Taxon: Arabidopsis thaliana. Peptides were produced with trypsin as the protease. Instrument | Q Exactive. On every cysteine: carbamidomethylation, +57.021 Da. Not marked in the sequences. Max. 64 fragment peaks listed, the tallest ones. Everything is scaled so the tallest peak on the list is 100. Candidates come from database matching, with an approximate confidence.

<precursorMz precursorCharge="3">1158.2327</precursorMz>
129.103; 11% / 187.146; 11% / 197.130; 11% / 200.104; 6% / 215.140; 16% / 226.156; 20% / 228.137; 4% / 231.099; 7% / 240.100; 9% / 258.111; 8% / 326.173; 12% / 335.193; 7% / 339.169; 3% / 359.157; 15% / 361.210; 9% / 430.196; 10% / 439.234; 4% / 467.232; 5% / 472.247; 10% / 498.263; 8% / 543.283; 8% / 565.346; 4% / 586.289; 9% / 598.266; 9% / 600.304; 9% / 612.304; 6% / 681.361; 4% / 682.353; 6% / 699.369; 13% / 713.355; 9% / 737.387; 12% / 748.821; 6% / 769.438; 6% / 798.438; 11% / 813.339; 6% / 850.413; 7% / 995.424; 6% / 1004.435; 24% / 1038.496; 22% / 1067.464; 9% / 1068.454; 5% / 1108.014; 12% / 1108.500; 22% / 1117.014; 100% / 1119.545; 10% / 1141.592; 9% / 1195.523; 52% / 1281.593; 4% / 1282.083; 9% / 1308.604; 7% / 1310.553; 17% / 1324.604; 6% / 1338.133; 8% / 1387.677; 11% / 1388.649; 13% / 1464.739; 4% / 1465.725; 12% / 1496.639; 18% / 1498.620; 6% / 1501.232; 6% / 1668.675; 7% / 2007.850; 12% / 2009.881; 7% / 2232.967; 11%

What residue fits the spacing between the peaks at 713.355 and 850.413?
The peaks are 137.058 apart, matching histidine (H) with residue mass 137.059.

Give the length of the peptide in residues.
32 residues.

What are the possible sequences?
ITEQAGVVLTLDPKPIEGDWN(deam)GAGCHTNYSTK
Assignment confidence: 99%
Competing matches: none

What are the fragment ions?
1117.014 is y20^2+; 1195.523 is y11; 1004.435 is y18^2+; 1108.500 is y20-NH3^2+; 226.156 is internal PK; 1496.639 is y13; 1310.553 is y12; 215.140 is b2; 359.157 is internal TEQ; 699.369 is b7; 1108.014 is y20-H2O^2+; 326.173 is b3-H2O; 2007.850 is y18; 1465.725 is y27^2+; 129.103 is y1-H2O; 1387.677 is y25^2+; 187.146 is a2; 197.130 is b2-H2O; 798.438 is b8; 472.247 is b4; 430.196 is internal TEQA; 240.100 is internal EQ-H2O; 1067.464 is y9; 713.355 is y6; 598.266 is y11^2+; 600.304 is b6; 1338.133 is y24^2+; 543.283 is b5; 258.111 is internal EQ; 498.263 is y4; 850.413 is y7; 1668.675 is y15; 231.099 is internal TE; 335.193 is y3; 612.304 is y5; 995.424 is y18-H2O^2+; 682.353 is b7-NH3; 748.821 is y13^2+; 200.104 is internal QA; 1501.232 is y28^2+; 228.137 is internal AGV; 681.361 is b7-H2O; 1281.593 is y23^2+

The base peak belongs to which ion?
m/z 1117.014 represents y20^2+, namely the last 20 residues (PKPIEGDWNGAGCHTNYSTK), charge 2+.

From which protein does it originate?
Glutamine synthetase, chloroplastic/mitochondrial (GLN2, Q43127), residues 282 to 313 (not unique: other genes encoding it, 2).

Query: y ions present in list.
y3, y4, y5, y6, y7, y9, y11, y12, y13, y15, y18, y20, y23, y24, y25, y27 and y28.

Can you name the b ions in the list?
b2, b4, b5, b6, b7 and b8.